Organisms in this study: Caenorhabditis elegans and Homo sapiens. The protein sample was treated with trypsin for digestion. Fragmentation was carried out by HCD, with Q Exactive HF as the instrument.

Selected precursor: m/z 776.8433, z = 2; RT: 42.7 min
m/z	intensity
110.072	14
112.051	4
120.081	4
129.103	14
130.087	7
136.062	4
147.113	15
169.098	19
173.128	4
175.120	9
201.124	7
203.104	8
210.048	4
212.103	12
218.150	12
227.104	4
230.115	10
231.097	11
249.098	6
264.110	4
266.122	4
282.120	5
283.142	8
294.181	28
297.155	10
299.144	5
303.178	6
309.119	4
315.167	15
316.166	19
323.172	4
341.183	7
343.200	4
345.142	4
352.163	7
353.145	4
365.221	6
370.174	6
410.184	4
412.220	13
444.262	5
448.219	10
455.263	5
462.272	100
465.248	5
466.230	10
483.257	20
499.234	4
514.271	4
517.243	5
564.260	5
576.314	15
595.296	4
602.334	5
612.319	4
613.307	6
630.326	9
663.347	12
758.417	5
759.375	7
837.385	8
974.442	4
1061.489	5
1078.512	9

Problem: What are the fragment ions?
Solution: 315.167: y3-H2O, 147.113: y1, 129.103: y1-H2O, 110.072: imm. H, 218.150: y2, 231.097: b2, 203.104: a2, 837.385: y8, 130.087: y1-NH3, 201.124: y2-NH3, 1061.489: y10, 564.260: y6, 974.442: y9, 120.081: imm. F, 345.142: b3, 410.184: y8-H2O^2+

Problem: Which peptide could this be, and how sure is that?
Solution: TENFSHC(cam)LSSGDAK (prob. 0.99)

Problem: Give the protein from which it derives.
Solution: Chromatin-remodeling complex ATPase chain isw-1 (isw-1, P41877, Caenorhabditis elegans), residues 56 to 69.

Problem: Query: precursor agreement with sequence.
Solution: The theoretical value, m/z 776.8385, yields a relative error of +6.2 ppm.

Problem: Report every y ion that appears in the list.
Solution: y1, y2, y6, y8, y9 and y10.

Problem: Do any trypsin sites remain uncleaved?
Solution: The peptide contains none.